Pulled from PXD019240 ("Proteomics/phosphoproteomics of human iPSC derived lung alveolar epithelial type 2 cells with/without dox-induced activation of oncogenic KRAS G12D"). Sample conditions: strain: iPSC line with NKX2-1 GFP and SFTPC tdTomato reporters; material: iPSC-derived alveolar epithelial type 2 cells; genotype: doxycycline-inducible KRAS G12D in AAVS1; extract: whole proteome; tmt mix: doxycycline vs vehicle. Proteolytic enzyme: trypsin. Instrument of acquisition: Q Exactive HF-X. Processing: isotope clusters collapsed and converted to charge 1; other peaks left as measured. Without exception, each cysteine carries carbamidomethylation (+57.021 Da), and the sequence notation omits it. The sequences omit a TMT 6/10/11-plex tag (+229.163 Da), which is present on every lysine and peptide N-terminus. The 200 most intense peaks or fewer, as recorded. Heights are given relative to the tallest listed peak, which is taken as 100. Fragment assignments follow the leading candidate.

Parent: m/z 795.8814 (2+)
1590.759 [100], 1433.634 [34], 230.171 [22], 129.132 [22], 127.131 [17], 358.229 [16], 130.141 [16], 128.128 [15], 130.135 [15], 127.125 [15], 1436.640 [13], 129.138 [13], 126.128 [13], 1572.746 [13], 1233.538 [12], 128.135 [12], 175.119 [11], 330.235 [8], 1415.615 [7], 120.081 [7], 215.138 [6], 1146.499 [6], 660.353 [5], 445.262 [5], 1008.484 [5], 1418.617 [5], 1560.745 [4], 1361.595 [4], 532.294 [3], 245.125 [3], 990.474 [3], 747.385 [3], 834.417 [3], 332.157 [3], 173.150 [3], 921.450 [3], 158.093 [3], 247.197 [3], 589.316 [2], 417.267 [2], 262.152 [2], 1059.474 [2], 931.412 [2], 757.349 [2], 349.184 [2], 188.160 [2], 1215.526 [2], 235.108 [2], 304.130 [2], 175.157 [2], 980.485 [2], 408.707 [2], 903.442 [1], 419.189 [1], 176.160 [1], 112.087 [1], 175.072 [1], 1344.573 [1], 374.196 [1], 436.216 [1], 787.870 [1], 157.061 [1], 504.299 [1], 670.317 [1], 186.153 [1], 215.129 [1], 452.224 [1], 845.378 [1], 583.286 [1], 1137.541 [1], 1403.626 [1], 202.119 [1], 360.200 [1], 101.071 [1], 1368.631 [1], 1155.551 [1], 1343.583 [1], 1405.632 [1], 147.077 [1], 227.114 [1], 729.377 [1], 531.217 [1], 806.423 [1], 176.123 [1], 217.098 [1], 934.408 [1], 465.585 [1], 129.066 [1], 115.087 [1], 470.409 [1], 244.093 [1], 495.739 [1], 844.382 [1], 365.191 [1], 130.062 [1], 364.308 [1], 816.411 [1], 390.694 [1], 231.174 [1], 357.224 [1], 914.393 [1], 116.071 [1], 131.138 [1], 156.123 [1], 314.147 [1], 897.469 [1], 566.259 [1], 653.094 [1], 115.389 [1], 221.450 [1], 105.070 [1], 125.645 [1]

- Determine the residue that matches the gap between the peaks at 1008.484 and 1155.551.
  gap=147.067; residue=phenylalanine (F); residue mass=147.068

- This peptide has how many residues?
  The peptide is 14 residues long.

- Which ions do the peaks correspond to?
  y1 +R = 175.12, y2 +S = 262.15, y3 +S = 349.18, y4 +S = 436.22, y5 +F = 583.29, y6 +S = 670.32, y7 +S = 757.35, y8 +S = 844.38, y9 +S = 931.41, y11 +GA = 1059.47, y12 +S = 1146.50, y13 +S = 1233.54, b1 +Q = 358.23, b2 +S = 445.26, b3 +S = 532.29, b4 +G = 589.32, b5 +A = 660.35, b6 +S = 747.39, b7 +S = 834.42, b8 +S = 921.45, b9 +S = 1008.48, b10 +F = 1155.55, y1-NH3 = 158.09, y2-NH3 = 245.13, y3-NH3 = 332.16, y4-NH3 = 419.19, y5-NH3 = 566.26, y9-NH3 = 914.39, y13-H2O = 1215.53, b6-H2O = 729.38, b7-H2O = 816.41, b8-H2O = 903.44, b9-H2O = 990.47, b10-H2O = 1137.54, a1 = 330.24, a2 = 417.27, a3 = 504.30, a7 = 806.42, a9 = 980.49, parent = 1590.76, Q immonium = 101.07, R-NH3 immonium = 112.09, F immonium = 120.08, cleaved tag = 230.17, reporter = 126.13, reporter = 127.13, reporter = 127.13, reporter = 128.13, reporter = 128.14, reporter = 129.13, reporter = 129.14, reporter = 130.14, reporter = 130.14, reporter = 131.14, y1 13C = 176.12, cleaved tag 13C = 231.17

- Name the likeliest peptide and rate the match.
  - QSSGASSSSFSSSR, very high

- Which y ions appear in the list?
  y1, y2, y3, y4, y5, y6, y7, y8, y9, y11, y12 and y13.

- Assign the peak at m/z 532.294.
  That's b3 at m/z 532.294, in other words the first 3 residues (QSS), charge 1+.

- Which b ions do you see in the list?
  b1, b2, b3, b4, b5, b6, b7, b8, b9 and b10.

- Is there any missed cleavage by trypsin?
  No missed cleavages.